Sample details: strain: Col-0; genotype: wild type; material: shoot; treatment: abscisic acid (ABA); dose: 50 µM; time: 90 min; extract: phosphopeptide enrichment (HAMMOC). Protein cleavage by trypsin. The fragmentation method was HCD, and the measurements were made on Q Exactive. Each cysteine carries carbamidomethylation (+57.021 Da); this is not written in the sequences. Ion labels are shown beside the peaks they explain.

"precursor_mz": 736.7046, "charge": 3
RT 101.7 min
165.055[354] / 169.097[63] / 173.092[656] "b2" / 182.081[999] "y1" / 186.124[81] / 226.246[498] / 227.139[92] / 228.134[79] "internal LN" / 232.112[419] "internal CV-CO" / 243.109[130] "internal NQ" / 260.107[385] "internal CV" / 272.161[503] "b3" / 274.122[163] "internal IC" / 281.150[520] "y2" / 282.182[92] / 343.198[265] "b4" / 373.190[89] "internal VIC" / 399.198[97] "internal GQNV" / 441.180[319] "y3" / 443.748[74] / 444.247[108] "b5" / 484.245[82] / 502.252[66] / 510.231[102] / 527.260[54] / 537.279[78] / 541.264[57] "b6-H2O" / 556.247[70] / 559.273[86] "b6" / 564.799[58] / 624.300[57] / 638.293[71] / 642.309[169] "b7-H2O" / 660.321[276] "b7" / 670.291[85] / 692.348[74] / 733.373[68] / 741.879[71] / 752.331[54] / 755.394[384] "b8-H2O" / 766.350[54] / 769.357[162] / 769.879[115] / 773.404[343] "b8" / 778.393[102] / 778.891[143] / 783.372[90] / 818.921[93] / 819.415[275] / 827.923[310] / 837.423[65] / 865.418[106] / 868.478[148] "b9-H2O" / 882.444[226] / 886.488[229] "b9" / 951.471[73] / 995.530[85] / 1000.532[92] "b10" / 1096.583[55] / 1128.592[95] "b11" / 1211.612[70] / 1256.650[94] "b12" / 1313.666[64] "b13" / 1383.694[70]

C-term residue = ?
Tyrosine (Y).

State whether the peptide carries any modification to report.
No, nothing to report.

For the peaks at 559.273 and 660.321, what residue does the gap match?
A gap of 101.048 fits threonine (T), residue mass 101.048.

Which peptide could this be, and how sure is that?
TAVATDTILNQQGQNVICVY [99%]